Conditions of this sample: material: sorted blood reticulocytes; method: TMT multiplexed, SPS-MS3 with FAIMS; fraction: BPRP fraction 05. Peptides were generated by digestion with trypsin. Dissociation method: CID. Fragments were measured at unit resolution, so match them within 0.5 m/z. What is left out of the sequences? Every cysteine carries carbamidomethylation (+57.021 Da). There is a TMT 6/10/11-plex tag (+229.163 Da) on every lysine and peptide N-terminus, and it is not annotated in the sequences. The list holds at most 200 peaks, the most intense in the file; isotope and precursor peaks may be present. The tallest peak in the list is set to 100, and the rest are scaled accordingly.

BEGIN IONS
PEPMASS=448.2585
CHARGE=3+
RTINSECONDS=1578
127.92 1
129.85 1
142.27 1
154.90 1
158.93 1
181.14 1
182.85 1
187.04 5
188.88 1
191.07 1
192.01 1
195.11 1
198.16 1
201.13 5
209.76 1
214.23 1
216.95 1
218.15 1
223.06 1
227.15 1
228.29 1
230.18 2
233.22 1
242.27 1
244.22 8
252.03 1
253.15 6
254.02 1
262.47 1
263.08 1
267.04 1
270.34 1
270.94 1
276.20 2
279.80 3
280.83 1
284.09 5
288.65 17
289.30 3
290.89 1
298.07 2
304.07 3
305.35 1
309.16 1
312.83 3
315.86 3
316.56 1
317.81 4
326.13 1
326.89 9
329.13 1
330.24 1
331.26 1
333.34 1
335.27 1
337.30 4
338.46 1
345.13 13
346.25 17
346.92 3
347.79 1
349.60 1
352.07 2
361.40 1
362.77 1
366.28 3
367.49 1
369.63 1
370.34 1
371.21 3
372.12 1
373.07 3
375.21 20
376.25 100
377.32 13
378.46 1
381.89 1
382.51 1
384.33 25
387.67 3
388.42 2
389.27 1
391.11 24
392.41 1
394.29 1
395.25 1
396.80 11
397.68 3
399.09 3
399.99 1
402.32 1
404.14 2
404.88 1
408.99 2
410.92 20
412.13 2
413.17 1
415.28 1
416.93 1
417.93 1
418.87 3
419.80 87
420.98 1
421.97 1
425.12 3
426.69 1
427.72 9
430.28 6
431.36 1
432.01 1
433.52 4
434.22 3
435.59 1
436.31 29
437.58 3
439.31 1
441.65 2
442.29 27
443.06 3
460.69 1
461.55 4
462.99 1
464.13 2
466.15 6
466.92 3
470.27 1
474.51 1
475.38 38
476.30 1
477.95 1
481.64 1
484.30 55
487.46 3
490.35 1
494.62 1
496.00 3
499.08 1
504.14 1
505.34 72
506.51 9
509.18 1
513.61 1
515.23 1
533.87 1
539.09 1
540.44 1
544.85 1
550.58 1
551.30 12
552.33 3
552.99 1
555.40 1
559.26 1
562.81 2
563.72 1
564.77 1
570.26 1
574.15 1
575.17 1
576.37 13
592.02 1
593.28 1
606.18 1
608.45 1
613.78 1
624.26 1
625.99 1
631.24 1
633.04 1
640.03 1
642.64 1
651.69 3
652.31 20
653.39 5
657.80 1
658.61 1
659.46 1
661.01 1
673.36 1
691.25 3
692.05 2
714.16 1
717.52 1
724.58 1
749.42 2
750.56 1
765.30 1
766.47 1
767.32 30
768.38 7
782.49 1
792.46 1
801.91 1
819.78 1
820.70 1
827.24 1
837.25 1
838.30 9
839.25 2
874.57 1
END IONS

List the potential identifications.
YSTSVAEK
Match confidence: 0.90

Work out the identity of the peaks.
376.25 (y1 +K) | 505.34 (y2 +E) | 253.15 (y2^2) | 576.37 (y3 +A) | 288.65 (y3^2) | 767.32 (b5) | 384.33 (b5^2) | 838.30 (b6 +A) | 419.80 (b6^2) | 484.30 (b7^2 +E) | 749.42 (b5-18) | 375.21 (b5-18^2) | 410.92 (b6-18^2) | 475.38 (b7-18^2) | 442.29 (precursor-18^3) | 377.32 (y1+i) | 506.51 (y2+i) | 750.56 (b5-18+i) | 768.38 (b5+i) | 839.25 (b6+i)

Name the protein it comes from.
Rab11 family-interacting protein 2 (RAB11FIP2, Q7L804, Homo sapiens), residues 47 to 54; it is shared, with other genes numbering 1.

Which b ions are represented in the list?
b5, b6 and b7.